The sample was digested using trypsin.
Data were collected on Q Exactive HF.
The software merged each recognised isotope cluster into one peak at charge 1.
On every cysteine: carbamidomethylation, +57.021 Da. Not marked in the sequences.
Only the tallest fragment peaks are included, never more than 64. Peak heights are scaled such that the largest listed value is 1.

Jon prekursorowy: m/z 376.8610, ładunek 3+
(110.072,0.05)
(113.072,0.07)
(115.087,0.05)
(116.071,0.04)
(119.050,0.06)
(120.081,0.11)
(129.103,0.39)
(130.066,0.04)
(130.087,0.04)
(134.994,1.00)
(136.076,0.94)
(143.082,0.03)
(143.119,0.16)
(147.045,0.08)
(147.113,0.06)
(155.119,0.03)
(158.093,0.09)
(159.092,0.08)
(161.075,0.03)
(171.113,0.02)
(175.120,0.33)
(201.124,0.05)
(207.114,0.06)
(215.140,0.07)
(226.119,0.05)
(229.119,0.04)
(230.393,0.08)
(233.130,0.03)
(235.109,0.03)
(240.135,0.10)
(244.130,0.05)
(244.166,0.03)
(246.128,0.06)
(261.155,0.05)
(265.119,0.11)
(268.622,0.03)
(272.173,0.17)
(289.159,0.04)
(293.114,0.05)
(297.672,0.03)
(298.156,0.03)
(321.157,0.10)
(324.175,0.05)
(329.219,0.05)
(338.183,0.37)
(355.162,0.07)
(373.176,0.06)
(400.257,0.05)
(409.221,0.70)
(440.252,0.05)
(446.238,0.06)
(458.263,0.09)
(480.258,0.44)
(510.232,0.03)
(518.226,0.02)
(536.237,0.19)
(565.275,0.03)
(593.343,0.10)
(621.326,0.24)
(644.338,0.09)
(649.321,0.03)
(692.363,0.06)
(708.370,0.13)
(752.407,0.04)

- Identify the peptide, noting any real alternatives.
  * YEKDIAAYR - 0.99

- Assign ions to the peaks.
  internal-AA-CO = 115.087, Imm-Y = 136.076, internal-AA = 143.082, y1-NH3 = 158.093, y1 = 175.120, internal-DI-CO = 201.124, internal-AY-CO = 207.114, internal-DI = 229.119, internal-AY = 235.109, internal-KD = 244.130, a2 = 265.119, b4++ = 268.622, b2 = 293.114, y2-NH3 = 321.157, y2 = 338.183, internal-EKD-H2O = 355.162, internal-EKD = 373.176, y3 = 409.221, y4 = 480.258, b4-H2O = 518.226, b4 = 536.237, y5 = 593.343, a5 = 621.326, b5 = 649.321, y6 = 708.370

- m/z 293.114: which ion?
  The peak at m/z 293.114 is assigned to b2, which represents the first 2 residues (YE), charge 1+.

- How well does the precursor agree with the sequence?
  Referenced to the computed m/z of 376.8610, the error is 0.0 ppm.

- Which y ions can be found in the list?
  y1, y2, y3, y4, y5 and y6.

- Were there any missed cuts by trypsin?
  Number missed: 1, directly after K3.